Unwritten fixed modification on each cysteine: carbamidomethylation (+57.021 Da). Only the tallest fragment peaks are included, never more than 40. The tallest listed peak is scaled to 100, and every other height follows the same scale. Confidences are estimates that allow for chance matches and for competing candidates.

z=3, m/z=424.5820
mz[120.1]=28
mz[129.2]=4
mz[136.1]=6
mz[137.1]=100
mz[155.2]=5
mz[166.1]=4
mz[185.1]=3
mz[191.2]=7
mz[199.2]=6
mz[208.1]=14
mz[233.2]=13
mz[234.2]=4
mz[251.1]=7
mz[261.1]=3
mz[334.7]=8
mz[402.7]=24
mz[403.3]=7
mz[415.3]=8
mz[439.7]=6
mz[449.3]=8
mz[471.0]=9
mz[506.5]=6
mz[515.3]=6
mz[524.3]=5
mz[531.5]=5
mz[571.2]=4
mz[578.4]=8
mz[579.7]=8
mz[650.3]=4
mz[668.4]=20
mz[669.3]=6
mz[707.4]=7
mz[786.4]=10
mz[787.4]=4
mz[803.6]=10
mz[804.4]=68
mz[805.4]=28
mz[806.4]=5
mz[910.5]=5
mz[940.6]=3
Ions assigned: 120.1 [immonium F], 137.1 [y(1)-H2O], 155.2 [y(1)], 233.2 [a(2)], 261.1 [b(2)], 402.7 [y(6)++], 449.3 [y(3)], 471.0 [y(7)++], 506.5 [y(8)++], 578.4 [y(4)], 707.4 [y(5)], 786.4 [y(6)-H2O], 787.4 [y(6)-H2O iso1], 804.4 [y(6)], 805.4 [y(6) iso1], 940.6 [y(7)]
Match: IFAK(+8.01)PEEQR(+10.01)K(+8.01) (99%)
PTMs: a heavy SILAC label on K4, a heavy SILAC label on R9 and a heavy SILAC label on K10; Molecular formula: C38[13C]18H92N8[15N]8O16; Calculated monoisotopic mass: 1270.7244 Da; Matched intensity: 67%; Cleavages seen: 7 of 9; Source protein: Nucleolar GTP-binding protein 2 (GNL2, Q13823); Protein positions: 632-641; Species: Homo sapiens

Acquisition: Sample origin: Homo sapiens. The instrument was Orbitrap Fusion. MS2 resolution: low (0.5 m/z tolerance).